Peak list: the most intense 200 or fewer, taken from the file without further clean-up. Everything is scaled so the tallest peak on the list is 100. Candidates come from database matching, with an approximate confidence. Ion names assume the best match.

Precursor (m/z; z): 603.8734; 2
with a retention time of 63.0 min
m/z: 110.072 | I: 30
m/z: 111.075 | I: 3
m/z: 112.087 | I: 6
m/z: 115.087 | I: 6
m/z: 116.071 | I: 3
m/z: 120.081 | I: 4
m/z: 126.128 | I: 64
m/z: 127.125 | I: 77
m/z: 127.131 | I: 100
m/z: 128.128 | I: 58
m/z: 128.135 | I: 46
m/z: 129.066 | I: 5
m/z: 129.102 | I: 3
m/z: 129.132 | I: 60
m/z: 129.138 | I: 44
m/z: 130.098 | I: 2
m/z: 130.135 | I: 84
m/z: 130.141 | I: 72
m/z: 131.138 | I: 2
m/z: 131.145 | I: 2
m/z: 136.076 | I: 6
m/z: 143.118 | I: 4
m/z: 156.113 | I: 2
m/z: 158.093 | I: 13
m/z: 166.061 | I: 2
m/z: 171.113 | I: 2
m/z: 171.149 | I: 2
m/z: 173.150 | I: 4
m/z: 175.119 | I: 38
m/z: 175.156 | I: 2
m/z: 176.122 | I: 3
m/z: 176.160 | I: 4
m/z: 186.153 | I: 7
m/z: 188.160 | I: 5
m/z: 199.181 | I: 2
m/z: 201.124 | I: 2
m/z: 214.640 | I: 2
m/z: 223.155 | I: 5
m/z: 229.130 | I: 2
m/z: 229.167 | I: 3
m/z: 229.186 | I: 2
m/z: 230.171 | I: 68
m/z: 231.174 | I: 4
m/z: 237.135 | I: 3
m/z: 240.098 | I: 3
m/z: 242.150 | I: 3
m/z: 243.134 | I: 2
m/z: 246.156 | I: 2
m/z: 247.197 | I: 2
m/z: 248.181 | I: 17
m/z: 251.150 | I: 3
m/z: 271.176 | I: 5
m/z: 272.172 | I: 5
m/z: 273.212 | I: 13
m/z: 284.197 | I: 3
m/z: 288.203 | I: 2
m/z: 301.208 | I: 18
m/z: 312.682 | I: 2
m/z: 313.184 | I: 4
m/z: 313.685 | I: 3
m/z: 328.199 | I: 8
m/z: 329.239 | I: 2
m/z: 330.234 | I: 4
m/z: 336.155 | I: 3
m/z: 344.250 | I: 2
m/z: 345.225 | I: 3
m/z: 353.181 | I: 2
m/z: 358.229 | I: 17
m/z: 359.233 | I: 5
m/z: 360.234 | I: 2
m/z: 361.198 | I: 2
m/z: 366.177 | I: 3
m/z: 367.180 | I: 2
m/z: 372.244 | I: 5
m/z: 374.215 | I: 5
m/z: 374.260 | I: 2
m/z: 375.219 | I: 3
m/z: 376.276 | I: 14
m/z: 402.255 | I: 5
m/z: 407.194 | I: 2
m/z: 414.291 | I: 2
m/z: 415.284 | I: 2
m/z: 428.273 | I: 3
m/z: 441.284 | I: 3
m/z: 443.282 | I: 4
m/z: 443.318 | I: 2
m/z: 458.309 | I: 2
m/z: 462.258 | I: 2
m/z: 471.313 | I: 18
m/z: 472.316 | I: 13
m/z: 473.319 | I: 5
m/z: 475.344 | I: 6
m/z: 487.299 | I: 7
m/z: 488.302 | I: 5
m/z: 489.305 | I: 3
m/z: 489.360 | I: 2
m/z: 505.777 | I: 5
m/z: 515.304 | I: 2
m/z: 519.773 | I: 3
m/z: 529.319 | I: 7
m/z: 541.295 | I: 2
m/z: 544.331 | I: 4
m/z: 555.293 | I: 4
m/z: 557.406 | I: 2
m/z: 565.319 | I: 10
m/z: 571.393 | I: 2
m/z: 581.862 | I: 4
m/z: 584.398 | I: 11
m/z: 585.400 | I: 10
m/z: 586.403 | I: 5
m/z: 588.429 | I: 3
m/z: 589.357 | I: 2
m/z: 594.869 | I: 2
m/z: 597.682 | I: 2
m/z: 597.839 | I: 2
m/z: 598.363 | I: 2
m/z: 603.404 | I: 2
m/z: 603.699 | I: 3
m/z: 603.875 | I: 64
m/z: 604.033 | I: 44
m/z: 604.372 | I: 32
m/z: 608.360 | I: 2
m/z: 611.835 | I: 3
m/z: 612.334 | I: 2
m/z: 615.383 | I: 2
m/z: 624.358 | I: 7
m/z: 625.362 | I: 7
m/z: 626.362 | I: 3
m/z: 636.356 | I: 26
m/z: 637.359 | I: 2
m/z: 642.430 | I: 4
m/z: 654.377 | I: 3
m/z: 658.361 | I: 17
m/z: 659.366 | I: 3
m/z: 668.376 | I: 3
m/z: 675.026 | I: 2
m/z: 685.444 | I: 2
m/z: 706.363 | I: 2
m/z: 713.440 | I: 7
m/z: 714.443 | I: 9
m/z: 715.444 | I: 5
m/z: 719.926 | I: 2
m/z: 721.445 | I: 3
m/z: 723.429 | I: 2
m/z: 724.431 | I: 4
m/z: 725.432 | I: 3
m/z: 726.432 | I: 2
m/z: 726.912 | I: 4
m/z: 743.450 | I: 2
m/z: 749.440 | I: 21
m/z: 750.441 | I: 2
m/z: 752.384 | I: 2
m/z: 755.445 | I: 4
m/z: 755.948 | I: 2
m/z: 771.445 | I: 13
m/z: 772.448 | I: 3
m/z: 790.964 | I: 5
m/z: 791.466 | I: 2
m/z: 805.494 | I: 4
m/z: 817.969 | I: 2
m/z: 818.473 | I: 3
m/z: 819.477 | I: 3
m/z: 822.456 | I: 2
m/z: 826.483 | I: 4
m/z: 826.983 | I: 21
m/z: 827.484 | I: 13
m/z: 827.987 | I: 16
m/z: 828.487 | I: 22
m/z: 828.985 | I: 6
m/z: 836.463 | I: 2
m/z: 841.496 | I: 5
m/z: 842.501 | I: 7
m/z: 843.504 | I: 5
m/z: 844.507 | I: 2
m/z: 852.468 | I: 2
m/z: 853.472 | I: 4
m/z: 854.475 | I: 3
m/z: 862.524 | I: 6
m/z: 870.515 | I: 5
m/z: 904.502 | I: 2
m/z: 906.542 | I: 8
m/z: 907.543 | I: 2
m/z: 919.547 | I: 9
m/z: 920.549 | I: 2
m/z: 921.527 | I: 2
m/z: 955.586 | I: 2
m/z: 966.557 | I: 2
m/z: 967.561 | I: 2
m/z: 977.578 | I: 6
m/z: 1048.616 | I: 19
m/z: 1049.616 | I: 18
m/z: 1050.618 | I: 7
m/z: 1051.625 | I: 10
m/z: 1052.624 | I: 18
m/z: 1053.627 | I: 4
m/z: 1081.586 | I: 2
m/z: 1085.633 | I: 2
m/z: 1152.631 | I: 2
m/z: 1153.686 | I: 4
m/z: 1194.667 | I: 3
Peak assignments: 175.119 = y1 +R, 288.203 = y2 +L, 345.225 = y3 +G, 458.309 = y4 +L, 571.393 = y5 +L, 642.430 = y6 +A, 805.494 = y7 +Y, 906.542 = y8 +T, 301.208 = b1 +[TMT6plex]-A, 402.255 = b2 +T, 565.319 = b3 +Y, 636.356 = b4 +A, 749.440 = b5 +L, 862.524 = b6 +L, 919.547 = b7 +G, 158.093 = y1-NH3, 271.176 = y2-NH3, 328.199 = y3-NH3, 441.284 = y4-NH3, 273.212 = a1, 374.260 = a2, 608.360 = a4, 721.445 = a5, 594.869 = prec-H2O++, 603.875 = prec++, 284.197 = int(LLG), 336.155 = int(TYA), 112.087 = imm. R-NH3, 136.076 = imm. Y, 230.171 = intact tag, 126.128 = reporter, 127.125 = reporter, 127.131 = reporter, 128.128 = reporter, 128.135 = reporter, 129.132 = reporter, 129.138 = reporter, 130.135 = reporter, 130.141 = reporter, 131.138 = reporter, 131.145 = reporter, 176.122 = y1 isotope, 231.174 = intact tag isotope, 604.372 = prec++ isotope, 637.359 = b4 isotope, 750.441 = b5 isotope, 907.543 = y8 isotope, 920.549 = b7 isotope
What it could be:
- [TMT6plex]-ATYALLGLR (confidence 0.99)
Mods: a TMT 6/10/11-plex tag on the N-terminus
Explained intensity: 57%
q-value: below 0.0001
Protein: Ribosome-binding ATPase YchF (ychF, Q31QT3)
Residues: 272-280
Taxon: Synechococcus elongatus
Observed mass: 1205.732 Da
Residues whose order the peaks leave open: none
Probably co-isolated: [TMT6plex]-QLIEQLEVHIQAR (3+), giving 246.156 = y2, 374.215 = y3, 471.313 = b2, 487.299 = y4, 584.398 = b3, 624.358 = y5, 713.440 = b4, 723.429 = y6, 841.496 = b5, 852.468 = y7

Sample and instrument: organism=Synechococcus elongatus PCC 7942 = FACHB-805. The study installs and optimizes an orthogonal degron system for inducible, controlled protein degradation in the cyanobacterium Synechococcus elongatus PCC 7942. Proteome-wide effects were assessed by TMT-labelled quantitative proteomics comparing uninduced cultures with cultures induced for 2 h and 4 h, three replicates each, all multiplexed in one run. Experimental condition: strain: PCC 7942; method: TMT labelling, nanoLC-MS/MS Q Exactive HF-X, HCD DDA; mixed conditions: uninduced, 2 h induced, 4 h induced degron system (3 replicates each). Proteins were cut into peptides with trypsin.